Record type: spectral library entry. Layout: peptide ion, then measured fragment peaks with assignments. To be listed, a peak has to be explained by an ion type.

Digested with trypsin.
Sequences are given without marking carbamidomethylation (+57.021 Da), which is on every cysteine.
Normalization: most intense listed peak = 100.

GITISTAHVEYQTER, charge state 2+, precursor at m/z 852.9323
1320.617 / 100% y(11)
1061.500 / 93% y(8)
272.160 / 69% b(3)
924.440 / 58% y(7)
825.373 / 57% y(6)
767.876 / 52% y(13)++
1132.534 / 49% y(9)
1233.582 / 48% y(10)
254.149 / 37% b(3)-H2O
660.812 / 36% y(11)++
717.353 / 27% y(12)++
696.330 / 27% y(5)
171.112 / 25% b(2)
175.119 / 25% y(1)
843.924 / 22% prec-H2O++
367.234 / 21% b(4)-H2O
143.118 / 20% a(2)
531.254 / 18% y(8)++
781.416 / 17% b(8)
880.488 / 16% b(9)
1433.692 / 15% y(12)
187.144 / 13% internal IT-CO
617.295 / 11% y(10)++
533.268 / 10% y(4)
405.208 / 9% y(3)
626.351 / 9% b(7)-H2O
1009.533 / 8% b(10)
1534.735 / 8% y(13)
1302.603 / 8% y(11)-H2O
566.775 / 8% y(9)++
215.139 / 8% internal IT
385.245 / 7% b(4)
302.171 / 7% internal TIS
644.360 / 6% b(7)
357.248 / 6% a(4)
472.276 / 5% b(5)
284.160 / 5% internal TIS-H2O
454.267 / 4% b(5)-H2O
758.874 / 3% y(13)-H2O++
201.124 / 2% internal IS
1172.587 / 2% b(11)
136.075 / 2% imm(Y)
How sure: 99%